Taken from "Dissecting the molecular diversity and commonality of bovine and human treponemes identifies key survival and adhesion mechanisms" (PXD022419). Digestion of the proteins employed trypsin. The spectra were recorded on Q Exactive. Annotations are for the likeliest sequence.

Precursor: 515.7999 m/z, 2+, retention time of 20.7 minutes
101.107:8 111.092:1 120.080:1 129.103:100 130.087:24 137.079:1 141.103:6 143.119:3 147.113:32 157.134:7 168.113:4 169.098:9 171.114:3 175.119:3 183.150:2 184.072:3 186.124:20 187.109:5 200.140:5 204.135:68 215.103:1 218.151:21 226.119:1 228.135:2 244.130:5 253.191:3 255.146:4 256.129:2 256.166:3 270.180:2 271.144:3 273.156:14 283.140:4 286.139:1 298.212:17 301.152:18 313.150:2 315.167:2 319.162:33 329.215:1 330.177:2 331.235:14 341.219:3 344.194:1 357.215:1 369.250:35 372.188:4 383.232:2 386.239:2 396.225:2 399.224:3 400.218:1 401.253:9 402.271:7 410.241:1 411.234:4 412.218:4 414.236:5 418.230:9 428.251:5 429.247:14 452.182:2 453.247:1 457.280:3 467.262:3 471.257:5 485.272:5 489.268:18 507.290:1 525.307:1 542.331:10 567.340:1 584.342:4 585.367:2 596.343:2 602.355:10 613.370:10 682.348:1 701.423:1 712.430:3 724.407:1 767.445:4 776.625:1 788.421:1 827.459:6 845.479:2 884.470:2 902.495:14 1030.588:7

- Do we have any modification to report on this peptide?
  No, none to report.

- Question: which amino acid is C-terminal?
  K (lysine).

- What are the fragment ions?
  147.113: y1, 204.135: y2, 319.162: y3, 418.230: y4, 489.268: y5, 602.355: y6, 701.423: y7, 845.479: y9, 902.495: y10, 186.124: b2, 273.156: b3, 330.177: b4, 429.247: b5, 542.331: b6, 613.370: b7, 712.430: b8, 827.459: b9, 414.236: b9²⁺, 129.103: y1-H2O, 130.087: y1-NH3, 187.109: y2-NH3, 301.152: y3-H2O, 400.218: y4-H2O, 471.257: y5-H2O, 584.342: y6-H2O, 168.113: b2-H2O, 169.098: b2-NH3, 255.146: b3-H2O, 256.129: b3-NH3, 313.150: b4-NH3, 411.234: b5-H2O, 412.218: b5-NH3, 525.307: b6-NH3, 596.343: b7-NH3, 101.107: a1, 401.253: a5, 507.290: prec-NH3²⁺, 1030.588: prec, 143.119: AV-CO internal, 171.114: AV internal, 215.103: VD internal, 226.119: SGV-H2O internal, 244.130: SGV internal, 270.180: GVI internal, 286.139: AVD internal, 341.219: GVIA internal, 357.215: SGVI internal, 399.224: IAVD internal

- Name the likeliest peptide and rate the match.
  KGSGVIAVDGK
Confidence: almost certain, 99%

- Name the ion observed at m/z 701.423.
  The peak at m/z 701.423 is y7: the last 7 residues (VIAVDGK), charge 1+.

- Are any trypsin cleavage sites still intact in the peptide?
  Cleavage was missed after K1, for a total of 1.

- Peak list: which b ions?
  b2, b3, b4, b5, b6, b7, b8 and b9.